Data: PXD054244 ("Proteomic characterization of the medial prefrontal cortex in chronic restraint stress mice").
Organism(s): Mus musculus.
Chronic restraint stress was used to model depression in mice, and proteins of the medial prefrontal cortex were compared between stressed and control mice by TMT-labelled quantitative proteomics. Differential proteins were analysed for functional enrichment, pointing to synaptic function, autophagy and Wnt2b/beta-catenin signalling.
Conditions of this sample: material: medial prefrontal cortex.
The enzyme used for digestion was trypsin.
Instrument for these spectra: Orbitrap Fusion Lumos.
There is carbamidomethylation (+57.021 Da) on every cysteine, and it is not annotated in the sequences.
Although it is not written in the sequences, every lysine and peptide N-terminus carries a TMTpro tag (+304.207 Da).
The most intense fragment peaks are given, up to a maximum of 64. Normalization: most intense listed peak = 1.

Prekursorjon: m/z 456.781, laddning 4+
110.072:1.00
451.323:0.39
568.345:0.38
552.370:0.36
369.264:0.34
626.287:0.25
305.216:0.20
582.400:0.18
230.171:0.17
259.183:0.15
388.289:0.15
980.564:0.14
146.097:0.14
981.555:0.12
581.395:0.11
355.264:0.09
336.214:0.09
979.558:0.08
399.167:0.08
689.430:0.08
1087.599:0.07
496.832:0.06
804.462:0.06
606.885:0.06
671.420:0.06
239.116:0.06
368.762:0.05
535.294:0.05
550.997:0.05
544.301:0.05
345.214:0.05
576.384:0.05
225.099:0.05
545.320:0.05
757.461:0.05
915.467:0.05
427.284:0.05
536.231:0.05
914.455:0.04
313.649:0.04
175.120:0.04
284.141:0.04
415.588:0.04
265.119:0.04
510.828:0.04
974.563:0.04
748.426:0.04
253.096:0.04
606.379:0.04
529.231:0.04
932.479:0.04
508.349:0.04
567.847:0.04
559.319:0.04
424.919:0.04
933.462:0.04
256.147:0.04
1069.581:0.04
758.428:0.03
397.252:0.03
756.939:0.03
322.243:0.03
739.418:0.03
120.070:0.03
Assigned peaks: 451.323 y1, 552.370 y2, 689.430 y3, 345.214 y3²⁺, 804.462 y4, 1087.599 y6, 544.301 y6²⁺, 369.264 b1²⁺, 510.828 b3²⁺, 568.345 b4²⁺, 424.919 b5³⁺, 671.420 y3-H2O, 336.214 y3-H2O²⁺, 1069.581 y6-H2O, 535.294 y6-H2O²⁺, 225.099 DH-CO internal, 239.116 HT internal, 253.096 DH internal, 256.147 PW-CO internal, 284.141 PW internal, 399.167 PWD internal, 536.231 PWDH internal, 110.072 immonium H, 305.216 intact tag
Peptide: KPWDHTK [confident]
Share of listed intensity explained: 56% | Cleavages seen: 5 of 6 | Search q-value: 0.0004 | Protein: Nesprin-1 (Syne1, Q6ZWR6) | Protein positions: 890-896 | Species: Mus musculus | Measured neutral mass: 1823.095 Da